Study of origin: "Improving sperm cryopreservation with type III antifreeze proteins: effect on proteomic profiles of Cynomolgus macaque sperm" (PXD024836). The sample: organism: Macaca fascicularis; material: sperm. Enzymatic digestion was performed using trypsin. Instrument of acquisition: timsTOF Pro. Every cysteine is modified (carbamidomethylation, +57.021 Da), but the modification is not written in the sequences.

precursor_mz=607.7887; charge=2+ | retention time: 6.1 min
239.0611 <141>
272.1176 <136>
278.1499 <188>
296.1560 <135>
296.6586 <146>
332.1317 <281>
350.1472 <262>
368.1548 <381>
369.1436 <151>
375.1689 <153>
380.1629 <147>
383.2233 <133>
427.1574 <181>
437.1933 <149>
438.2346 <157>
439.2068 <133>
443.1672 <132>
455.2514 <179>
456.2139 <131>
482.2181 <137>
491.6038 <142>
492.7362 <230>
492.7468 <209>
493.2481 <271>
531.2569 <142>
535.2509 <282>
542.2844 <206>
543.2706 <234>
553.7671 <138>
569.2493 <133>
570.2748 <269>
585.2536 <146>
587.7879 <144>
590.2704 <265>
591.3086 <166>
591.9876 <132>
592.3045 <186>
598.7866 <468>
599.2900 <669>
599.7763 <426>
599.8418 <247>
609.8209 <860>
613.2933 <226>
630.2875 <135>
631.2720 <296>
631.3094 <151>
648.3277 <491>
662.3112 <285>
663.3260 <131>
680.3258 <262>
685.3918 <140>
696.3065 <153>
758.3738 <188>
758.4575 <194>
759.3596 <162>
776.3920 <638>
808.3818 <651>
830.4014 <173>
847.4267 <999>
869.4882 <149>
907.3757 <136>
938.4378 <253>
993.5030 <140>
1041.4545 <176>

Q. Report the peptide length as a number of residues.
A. Residue count: 10.

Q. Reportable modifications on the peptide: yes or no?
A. No, nothing to report.

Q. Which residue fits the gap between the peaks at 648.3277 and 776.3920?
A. A gap of 128.0643 fits glutamine (Q), residue mass 128.0586.

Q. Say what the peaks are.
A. y2 +MK at 278.1499, y4 +QE at 535.2509, y5 +L at 648.3277, y6 +Q at 776.3920, y7 +A at 847.4267, y8^2+ +H at 492.7468, y9^2+ +T at 543.2706, b3 +ETH at 368.1548, b6 +AQL at 680.3258, b7 +Q at 808.3818, y5-NH3 at 631.3094, y6-H2O at 758.3738, y6-NH3 at 759.3596, y7-NH3 at 830.4014, b3-H2O at 350.1472, b6-H2O at 662.3112, precursor-H2O^2+ at 598.7866, precursor-H2O^2+ isotope at 599.2900

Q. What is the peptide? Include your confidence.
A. {"ETHAQLQEMK": "near certain"}

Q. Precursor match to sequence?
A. The m/z calculates to 607.7953, so the error is -10.9 ppm.

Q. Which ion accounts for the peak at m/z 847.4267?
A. Assignment for m/z 847.4267: y7, i.e. the last 7 residues (AQLQEMK), charge 1+.